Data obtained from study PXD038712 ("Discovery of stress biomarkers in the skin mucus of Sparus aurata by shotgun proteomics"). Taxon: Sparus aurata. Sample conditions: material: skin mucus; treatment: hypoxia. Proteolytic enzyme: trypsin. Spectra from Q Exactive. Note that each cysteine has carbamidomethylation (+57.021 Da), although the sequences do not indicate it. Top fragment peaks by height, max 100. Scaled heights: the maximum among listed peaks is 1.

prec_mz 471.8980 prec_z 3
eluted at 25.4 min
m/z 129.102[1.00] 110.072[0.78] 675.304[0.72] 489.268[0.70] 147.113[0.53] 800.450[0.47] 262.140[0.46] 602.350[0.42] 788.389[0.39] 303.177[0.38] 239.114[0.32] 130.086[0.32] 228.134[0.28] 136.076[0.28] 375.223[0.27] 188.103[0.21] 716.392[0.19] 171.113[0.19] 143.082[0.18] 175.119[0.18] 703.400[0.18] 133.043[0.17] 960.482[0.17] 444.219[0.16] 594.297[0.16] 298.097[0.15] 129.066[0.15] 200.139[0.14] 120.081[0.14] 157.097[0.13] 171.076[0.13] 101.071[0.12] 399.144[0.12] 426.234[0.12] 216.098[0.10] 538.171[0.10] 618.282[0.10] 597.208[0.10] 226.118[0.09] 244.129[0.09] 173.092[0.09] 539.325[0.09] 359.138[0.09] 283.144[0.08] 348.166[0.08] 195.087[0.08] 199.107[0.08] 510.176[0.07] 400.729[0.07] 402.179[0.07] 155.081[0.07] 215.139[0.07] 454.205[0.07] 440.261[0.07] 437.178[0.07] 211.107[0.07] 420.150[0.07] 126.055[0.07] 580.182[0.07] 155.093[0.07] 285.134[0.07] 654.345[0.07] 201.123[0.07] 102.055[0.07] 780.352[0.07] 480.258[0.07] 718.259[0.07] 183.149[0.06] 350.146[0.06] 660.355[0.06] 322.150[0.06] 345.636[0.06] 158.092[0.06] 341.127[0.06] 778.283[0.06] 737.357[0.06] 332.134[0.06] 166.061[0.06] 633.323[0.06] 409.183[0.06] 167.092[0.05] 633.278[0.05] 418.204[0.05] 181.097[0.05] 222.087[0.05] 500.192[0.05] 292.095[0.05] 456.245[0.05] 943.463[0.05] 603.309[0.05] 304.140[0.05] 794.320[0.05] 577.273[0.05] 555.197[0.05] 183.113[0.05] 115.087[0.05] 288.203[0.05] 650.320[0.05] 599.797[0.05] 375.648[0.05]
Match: NTTHCPTINLDK (prob. 0.99)
PTMs: only the fixed ones
Elemental formula: C58H96N18O21S
Theoretical neutral mass: 1412.6718 Da
Precursor error: +0.3 ppm
Bonds covered: 10 of 11
Neutral mass: 1412.672 Da
Fragment annotation: 110.072 [immonium H], 129.102 [y1-H2O], 130.086 [y1-NH3], 133.043 [immonium C(cam)], 147.113 [y1], 188.103 [a2], 216.098 [b2], 244.129 [y2-H2O], 262.140 [y2], 341.127 [CPT-H2O internal], 359.138 [CPT internal], 375.223 [y3], 399.144 [THC internal], 400.729 [y7 2+], 426.234 [PTIN internal], 437.178 [b4-NH3], 454.205 [b4], 489.268 [y4], 500.192 [TTHC internal], 597.208 [b5-NH3], 599.797 [y10 2+], 602.350 [y5], 650.320 [y11 2+], 654.345 [PTINLD internal], 703.400 [y6], 794.320 [b7-H2O], 800.450 [y7], 943.463 [y8-NH3], 960.482 [y8]
Probably co-isolated: GVLGEADQR (2+, m/z 472.74): 157.097 [b2], 175.119 [y1], 303.177 [y2], 418.204 [y3], 456.245 [b5], 618.282 [y5], 675.304 [y6], 788.389 [y7]